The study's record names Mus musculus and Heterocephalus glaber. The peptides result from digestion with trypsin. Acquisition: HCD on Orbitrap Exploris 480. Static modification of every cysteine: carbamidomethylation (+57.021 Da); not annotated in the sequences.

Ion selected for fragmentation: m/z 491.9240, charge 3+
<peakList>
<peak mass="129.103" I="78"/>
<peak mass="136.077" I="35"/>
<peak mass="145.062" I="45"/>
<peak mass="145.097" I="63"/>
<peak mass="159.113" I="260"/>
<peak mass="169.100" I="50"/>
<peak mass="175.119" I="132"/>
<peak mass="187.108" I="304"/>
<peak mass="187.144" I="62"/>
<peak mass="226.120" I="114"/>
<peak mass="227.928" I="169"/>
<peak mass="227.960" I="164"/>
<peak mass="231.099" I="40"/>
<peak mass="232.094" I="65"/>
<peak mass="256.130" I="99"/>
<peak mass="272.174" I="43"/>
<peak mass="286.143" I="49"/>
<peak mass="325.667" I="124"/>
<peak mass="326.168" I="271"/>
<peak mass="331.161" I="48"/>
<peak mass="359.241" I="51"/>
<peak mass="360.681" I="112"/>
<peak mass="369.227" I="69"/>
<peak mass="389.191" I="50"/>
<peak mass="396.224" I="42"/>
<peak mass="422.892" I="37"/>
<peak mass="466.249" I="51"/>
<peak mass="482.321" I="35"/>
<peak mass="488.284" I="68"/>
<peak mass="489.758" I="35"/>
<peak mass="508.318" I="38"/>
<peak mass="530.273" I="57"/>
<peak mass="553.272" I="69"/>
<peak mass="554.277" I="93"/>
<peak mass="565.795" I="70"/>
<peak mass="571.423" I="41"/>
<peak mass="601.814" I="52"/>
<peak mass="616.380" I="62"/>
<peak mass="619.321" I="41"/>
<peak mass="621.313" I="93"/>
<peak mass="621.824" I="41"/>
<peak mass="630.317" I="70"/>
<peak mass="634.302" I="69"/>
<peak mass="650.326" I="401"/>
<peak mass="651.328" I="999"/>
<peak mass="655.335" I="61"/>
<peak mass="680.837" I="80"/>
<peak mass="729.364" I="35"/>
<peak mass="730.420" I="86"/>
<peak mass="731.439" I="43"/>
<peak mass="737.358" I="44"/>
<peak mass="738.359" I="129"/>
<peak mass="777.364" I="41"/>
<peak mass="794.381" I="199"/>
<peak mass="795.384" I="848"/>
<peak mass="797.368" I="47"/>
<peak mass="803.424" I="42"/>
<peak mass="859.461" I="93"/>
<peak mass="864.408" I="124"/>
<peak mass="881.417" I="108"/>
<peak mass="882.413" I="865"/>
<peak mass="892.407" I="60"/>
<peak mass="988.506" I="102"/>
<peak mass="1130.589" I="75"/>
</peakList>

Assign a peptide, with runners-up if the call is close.
LTEAAEQ[Deamidated]NKEAIR (0.95)

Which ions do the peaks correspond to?
175.119 -> y1, 359.241 -> y3, 488.284 -> y4, 616.380 -> y5, 730.420 -> y6, 859.461 -> y7, 988.506 -> y8, 530.273 -> y9++, 1130.589 -> y10, 565.795 -> y10++, 630.317 -> y11++, 680.837 -> y12++, 650.326 -> b12++, 621.313 -> y11-H2O++, 326.168 -> b3-H2O, 187.144 -> a2

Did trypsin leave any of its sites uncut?
Missed cleavage count: 1; located after K9.

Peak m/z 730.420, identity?
Peak at m/z 730.420, assigned y6: the last 6 residues (NKEAIR), charge 1+.

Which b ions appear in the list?
b12.